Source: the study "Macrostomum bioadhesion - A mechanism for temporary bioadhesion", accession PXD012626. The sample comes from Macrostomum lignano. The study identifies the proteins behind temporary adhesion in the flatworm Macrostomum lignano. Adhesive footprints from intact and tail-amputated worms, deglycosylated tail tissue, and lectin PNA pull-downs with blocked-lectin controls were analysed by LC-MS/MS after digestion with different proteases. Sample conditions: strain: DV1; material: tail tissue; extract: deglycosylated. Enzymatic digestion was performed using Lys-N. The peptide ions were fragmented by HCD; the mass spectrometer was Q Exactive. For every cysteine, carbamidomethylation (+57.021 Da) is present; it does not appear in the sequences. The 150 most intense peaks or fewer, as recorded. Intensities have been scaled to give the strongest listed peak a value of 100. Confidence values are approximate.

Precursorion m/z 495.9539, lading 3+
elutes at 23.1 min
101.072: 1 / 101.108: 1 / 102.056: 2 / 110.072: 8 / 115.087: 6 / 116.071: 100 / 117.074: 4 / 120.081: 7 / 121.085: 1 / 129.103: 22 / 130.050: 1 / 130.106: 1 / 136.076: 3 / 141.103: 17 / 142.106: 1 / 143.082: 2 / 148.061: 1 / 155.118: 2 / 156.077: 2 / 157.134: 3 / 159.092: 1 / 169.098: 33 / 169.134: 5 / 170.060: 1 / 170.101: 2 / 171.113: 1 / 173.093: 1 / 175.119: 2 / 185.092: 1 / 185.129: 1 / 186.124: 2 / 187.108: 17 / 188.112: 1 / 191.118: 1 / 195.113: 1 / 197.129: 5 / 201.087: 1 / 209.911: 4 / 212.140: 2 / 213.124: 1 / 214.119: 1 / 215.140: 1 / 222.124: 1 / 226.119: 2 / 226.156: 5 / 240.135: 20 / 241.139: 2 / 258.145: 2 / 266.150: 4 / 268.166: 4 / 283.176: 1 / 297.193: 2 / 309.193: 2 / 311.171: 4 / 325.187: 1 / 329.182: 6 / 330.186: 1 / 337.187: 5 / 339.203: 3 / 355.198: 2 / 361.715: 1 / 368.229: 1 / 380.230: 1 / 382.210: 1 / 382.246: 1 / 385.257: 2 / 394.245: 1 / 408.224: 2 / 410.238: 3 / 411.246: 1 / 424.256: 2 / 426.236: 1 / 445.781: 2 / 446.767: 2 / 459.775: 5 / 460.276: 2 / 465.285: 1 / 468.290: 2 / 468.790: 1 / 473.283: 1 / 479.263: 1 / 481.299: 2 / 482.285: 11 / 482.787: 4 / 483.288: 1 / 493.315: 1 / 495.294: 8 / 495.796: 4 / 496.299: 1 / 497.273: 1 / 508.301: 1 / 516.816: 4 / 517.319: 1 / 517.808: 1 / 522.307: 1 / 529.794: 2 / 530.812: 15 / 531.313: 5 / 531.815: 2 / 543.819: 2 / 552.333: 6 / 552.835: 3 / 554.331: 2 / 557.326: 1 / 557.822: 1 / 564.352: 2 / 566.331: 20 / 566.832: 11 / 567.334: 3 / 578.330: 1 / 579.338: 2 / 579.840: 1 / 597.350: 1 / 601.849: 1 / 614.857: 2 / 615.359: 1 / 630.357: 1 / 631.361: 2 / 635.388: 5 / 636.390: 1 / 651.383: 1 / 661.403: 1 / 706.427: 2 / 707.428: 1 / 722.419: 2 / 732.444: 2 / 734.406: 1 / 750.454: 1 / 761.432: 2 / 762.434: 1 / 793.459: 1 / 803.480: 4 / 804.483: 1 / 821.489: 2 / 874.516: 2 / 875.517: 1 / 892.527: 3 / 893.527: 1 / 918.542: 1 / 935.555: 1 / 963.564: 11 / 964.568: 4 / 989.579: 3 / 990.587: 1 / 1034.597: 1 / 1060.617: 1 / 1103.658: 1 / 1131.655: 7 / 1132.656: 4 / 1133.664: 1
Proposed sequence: KEAPKPVAAAPAPAAP, probability 99%
Modified residues: none | Matched intensity: 68% | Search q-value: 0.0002 | Protein: H15 domain-containing protein (BOX15_Mlig032874g2, A0A267F665) | Position in protein: 160-175 | Observed mass: 1484.840 Da | Order taken from the database: K1-E2
Annotated peaks: 116.071 [y1], 169.098 [y2-H2O], 566.331 [b12²⁺], 240.135 [b2-H2O], 187.108 [y2], 530.812 [b11²⁺], 482.285 [b10²⁺], 963.564 [b10], 566.832 [b12²⁺ isotope], 1131.655 [b12], 115.087 [int AA-CO], 329.182 [b3], 169.134 [int PV-CO], 531.313 [b11²⁺ isotope], 337.187 [y4-H2O], 226.156 [int PK], 197.129 [int PV], 482.787 [b10²⁺ isotope], 964.568 [b10 isotope], 117.074 [y1 isotope], 803.480 [b8-H2O], 1132.656 [b12 isotope], 268.166 [int PVA], 266.150 [int PAP], 311.171 [b3-H2O], 339.203 [int PVAA], 567.334 [b12²⁺ 2nd isotope], 410.238 [y14³⁺], 892.527 [b9], 446.767 [b9²⁺], 143.082 [int AA], 258.145 [b2], 102.056 [imm. E], 554.331 [b5], 408.224 [b4-H2O], 821.489 [b8], 170.101 [y2-H2O isotope], 564.352 [int PKPVAA], 355.198 [y4], 579.338 [y13²⁺], 874.516 [b9-H2O], 531.815 [b11²⁺ 2nd isotope], 732.444 [b7-H2O], 297.193 [int APK], 241.139 [b2-H2O isotope], 614.857 [b13²⁺], 804.483 [b8-H2O isotope], 101.108 [a1], 201.087 [int EA], 1060.617 [b11], 426.236 [b4], 473.283 [b10-H2O²⁺], 1103.658 [a12], 493.315 [int PKPVA], 1133.664 [b12 2nd isotope], 173.093 [int EA-CO], 893.527 [b9 isotope], 750.454 [b7], 651.383 [b6], 394.245 [int APKP], 615.359 [b13²⁺ isotope], 188.112 [y2 isotope], 483.288 [b10²⁺ 2nd isotope], 214.119 [int AAA], 557.326 [b12-H2O²⁺], 330.186 [b3 isotope], 171.113 [int VA], 875.517 [b9-H2O isotope], 579.840 [y13²⁺ isotope]